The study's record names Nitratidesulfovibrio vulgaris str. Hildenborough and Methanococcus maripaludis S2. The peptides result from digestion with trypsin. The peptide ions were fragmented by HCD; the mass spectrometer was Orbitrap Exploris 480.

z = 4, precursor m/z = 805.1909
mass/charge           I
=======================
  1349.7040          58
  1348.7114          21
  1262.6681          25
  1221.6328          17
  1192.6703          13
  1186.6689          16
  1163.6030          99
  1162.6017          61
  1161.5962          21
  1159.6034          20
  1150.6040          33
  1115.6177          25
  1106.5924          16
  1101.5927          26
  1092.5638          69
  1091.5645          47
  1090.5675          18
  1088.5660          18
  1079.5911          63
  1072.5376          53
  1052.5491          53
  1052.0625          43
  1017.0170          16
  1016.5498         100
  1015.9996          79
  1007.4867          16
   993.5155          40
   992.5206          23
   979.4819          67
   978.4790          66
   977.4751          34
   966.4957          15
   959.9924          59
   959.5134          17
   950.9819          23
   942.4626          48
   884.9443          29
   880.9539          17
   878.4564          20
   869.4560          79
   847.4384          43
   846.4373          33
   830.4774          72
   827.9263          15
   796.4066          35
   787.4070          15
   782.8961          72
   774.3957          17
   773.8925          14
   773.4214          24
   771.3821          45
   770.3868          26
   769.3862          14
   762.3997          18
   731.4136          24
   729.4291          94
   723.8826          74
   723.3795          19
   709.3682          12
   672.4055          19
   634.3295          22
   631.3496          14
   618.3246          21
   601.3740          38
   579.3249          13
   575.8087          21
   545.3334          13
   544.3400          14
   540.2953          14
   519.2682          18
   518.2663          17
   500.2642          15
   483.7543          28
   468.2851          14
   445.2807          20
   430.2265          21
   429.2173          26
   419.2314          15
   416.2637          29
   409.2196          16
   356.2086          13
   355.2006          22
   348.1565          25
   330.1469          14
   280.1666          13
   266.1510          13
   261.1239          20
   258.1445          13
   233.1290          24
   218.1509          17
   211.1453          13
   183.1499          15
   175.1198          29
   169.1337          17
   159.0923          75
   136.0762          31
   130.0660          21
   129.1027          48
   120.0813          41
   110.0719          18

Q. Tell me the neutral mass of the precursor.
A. 3216.734 Da, the result of (m/z minus 1.00728) times 4.

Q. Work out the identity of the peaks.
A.
110.0719 → imm. H
129.1027 → y1-H2O
159.0923 → imm. W
218.1509 → y2
258.1445 → int VTG
355.2006 → int PVTG
445.2807 → y4
468.2851 → int PVTGL
483.7543 → b9++
500.2642 → y10-NH3++
540.2953 → b10++
544.3400 → y5
575.8087 → b11++
601.3740 → y6
672.4055 → y7
709.3682 → b14-H2O++
729.4291 → y8
773.8925 → b15-H2O++
774.3957 → b15-NH3++
782.8961 → b15++
830.4774 → y9
880.9539 → b17++
950.9819 → b19-H2O++
959.9924 → b19++
966.4957 → b9
992.5206 → y29+++
1016.5498 → y10
1052.0625 → b21++
1079.5911 → b10
1092.5638 → b22-H2O++
1101.5927 → b22++
1115.6177 → y11
1150.6040 → b11
1186.6689 → y12

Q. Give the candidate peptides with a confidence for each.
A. GKGENVMHLLAPSTEPVTGLAVWTGAGVNIAK (confidence 99%)
Likely interfering peptide: YPSVALMDLSDGLAR [z=2] - y1 175.1198, b2 261.1239, b3 348.1565, y4 416.2637, b5 518.2663, y6 618.3246, b6 631.3496, y7 731.4136, y8 846.4373, y9 977.4751, y10 1090.5675, y11 1161.5962